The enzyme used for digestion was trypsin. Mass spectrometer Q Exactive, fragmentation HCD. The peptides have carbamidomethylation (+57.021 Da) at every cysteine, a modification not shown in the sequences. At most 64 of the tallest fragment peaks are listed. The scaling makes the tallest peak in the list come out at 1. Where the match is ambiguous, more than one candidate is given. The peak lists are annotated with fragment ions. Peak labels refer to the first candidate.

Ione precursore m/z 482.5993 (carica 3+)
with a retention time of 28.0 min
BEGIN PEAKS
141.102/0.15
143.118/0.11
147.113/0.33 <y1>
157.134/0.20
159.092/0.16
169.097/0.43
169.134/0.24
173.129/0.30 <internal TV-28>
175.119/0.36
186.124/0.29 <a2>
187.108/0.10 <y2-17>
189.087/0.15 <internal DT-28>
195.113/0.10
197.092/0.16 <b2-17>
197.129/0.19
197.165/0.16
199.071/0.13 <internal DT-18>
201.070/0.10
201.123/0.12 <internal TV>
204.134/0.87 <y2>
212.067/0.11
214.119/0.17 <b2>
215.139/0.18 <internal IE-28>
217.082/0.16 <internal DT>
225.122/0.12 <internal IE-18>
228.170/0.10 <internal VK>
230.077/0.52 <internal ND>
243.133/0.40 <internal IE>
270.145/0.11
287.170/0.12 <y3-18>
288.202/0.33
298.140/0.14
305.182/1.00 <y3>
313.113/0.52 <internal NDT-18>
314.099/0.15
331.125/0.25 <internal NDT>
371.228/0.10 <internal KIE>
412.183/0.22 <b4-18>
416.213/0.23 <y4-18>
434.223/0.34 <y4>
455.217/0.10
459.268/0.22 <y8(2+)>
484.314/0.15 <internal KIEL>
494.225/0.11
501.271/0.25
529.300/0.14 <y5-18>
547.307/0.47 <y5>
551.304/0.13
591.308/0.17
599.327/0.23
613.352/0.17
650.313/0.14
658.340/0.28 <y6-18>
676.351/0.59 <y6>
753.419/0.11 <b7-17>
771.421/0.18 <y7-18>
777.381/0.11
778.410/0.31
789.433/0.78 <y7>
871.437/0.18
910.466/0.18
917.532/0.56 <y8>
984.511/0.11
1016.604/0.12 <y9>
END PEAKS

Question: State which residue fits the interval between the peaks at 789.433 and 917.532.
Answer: Gap of 128.099 observed, consistent with residue mass 128.095 for lysine (K).

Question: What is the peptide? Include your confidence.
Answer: VNDTVKIELETGK
Probability: 0.99
Close rivals: nothing close

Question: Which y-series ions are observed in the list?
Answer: y1, y2, y3, y4, y5, y6, y7, y8 and y9.

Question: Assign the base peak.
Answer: The peak at m/z 305.182 is assigned to y3, which represents the last 3 residues (TGK), charge 1+.

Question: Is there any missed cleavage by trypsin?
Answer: n = 1; after K6.